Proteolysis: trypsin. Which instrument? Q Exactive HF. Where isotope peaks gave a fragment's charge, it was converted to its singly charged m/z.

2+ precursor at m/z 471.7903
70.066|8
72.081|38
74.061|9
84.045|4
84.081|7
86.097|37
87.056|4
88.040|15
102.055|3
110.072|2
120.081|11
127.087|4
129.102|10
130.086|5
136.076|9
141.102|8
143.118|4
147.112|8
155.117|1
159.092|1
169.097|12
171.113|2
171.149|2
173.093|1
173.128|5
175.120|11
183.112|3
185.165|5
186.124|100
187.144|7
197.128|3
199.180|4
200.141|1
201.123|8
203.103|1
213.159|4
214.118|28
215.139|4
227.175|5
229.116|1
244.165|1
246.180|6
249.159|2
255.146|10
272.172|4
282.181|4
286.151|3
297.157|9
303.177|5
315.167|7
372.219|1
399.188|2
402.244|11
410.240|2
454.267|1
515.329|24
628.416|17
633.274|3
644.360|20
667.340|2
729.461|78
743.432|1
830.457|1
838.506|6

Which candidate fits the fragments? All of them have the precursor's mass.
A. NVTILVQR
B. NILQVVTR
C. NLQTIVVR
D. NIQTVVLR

Pick A, NVTILVQR. Matched ions (b and y): 8 for A, 1 for B, 1 for C and 1 for D.

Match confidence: 0.99
Ions assigned: 72.081 imm. V, 74.061 imm. T, 84.045 imm. Q-NH3, 86.097 imm. L/I, 87.056 a1, 173.128 int(VT-CO), 175.120 y1, 183.112 int(VT-H2O), 185.165 int(LV-CO), 186.124 a2, 187.144 int(TI-CO), 197.128 int(TI-H2O), 199.180 int(IL-CO), 201.123 int(VT), 213.159 int(LV), 214.118 b2, 215.139 int(TI), 227.175 int(IL), 286.151 y2-NH3, 297.157 b3-H2O, 303.177 y2, 315.167 b3, 402.244 y3, 410.240 b4-H2O, 515.329 y4, 628.416 y5, 729.461 y6